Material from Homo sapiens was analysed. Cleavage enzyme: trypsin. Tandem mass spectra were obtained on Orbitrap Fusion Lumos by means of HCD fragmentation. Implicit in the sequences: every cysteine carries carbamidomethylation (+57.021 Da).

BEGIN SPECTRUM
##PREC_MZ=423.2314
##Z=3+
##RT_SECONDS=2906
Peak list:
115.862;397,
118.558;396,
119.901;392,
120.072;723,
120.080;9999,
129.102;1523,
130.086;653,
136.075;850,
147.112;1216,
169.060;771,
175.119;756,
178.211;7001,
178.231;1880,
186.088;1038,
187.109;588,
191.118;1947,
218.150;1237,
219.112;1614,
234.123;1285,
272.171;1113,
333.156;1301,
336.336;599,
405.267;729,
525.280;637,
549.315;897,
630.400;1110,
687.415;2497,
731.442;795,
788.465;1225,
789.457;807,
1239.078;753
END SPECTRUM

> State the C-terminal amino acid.
It is lysine (K).

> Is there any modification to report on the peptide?
Yes, the peptide bears a diglycine remnant of ubiquitin on K8.

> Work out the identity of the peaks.
147.112	y_1
218.150	y_2
630.400	y_5
687.415	y_6
788.465	y_7
219.112	b_2
333.156	b_3
129.102	y_1-18
130.086	y_1-17
191.118	a_2
186.088	internal-AN
120.080	immonium F

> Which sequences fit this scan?
  FANFTGGK[GG]IAK, almost certain